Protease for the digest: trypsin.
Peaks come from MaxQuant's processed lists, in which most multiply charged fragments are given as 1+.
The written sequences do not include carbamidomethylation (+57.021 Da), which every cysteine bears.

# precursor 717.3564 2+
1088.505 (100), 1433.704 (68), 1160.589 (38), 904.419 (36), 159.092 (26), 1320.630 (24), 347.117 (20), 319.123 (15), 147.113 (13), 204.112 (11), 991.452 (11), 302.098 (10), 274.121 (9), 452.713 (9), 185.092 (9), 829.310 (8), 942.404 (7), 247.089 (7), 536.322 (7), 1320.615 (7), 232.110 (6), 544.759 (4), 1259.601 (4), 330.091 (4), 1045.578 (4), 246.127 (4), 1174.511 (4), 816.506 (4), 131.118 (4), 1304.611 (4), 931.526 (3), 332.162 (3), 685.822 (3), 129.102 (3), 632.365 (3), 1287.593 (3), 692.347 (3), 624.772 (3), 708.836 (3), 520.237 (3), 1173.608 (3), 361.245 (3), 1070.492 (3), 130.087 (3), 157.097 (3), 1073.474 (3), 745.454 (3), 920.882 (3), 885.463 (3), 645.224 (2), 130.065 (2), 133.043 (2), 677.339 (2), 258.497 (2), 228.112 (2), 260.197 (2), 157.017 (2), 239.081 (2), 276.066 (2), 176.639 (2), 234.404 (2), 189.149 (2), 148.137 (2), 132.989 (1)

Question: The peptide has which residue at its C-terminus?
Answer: It is lysine (K).

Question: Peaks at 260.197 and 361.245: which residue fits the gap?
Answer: Gap 101.048: threonine (T), residue mass 101.048.

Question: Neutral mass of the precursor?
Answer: Take the m/z, subtract 1.00728, multiply what remains by 2, and you get 1432.698 Da.

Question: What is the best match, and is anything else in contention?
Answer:
1. ICDNDALRDTLK	almost certain

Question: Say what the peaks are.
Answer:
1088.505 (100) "unknown", 1433.704 (68) "precursor", 1160.589 (38) "y(10)", 904.419 (36) "unknown", 159.092 (26) "unknown", 1320.630 (24) "unknown", 347.117 (20) "unknown", 319.123 (15) "unknown", 147.113 (13) "y(1)", 204.112 (11) "unknown", 991.452 (11) "unknown", 302.098 (10) "unknown", 274.121 (9) "b(2)", 452.713 (9) "unknown", 185.092 (9) "unknown", 829.310 (8) "unknown", 942.404 (7) "unknown", 247.089 (7) "unknown", 536.322 (7) "unknown", 1320.615 (7) "y(11)", 232.110 (6) "unknown", 544.759 (4) "unknown", 1259.601 (4) "a(11)", 330.091 (4) "unknown", 1045.578 (4) "y(9)", 246.127 (4) "a(2)", 1174.511 (4) "b(10)", 816.506 (4) "y(7)", 131.118 (4) "unknown", 1304.611 (4) "unknown", 931.526 (3) "y(8)", 332.162 (3) "unknown", 685.822 (3) "unknown", 129.102 (3) "y(1)-H2O", 632.365 (3) "y(5)", 1287.593 (3) "b(11)", 692.347 (3) "unknown", 624.772 (3) "unknown", 708.836 (3) "precursor-NH3²⁺", 520.237 (3) "unknown", 1173.608 (3) "unknown", 361.245 (3) "y(3)", 1070.492 (3) "unknown", 130.087 (3) "y(1)-NH3", 157.097 (3) "unknown", 1073.474 (3) "b(9)", 745.454 (3) "y(6)", 920.882 (3) "unknown", 885.463 (3) "unknown", 645.224 (2) "unknown", 130.065 (2) "unknown", 133.043 (2) "Imm-C(cam)", 677.339 (2) "unknown", 258.497 (2) "unknown", 228.112 (2) "unknown", 260.197 (2) "y(2)", 157.017 (2) "unknown", 239.081 (2) "unknown", 276.066 (2) "unknown", 176.639 (2) "unknown", 234.404 (2) "unknown", 189.149 (2) "unknown", 148.137 (2) "unknown", 132.989 (1) "unknown"

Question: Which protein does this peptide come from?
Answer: UDP-glucose:glycoprotein glucosyltransferase (LOC113492729, A0A7E5VCZ8, Trichoplusia ni), residues 150 to 161.

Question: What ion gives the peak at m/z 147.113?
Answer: The peak at m/z 147.113 is assigned to y(1), which represents the last residue (K), charge 1+.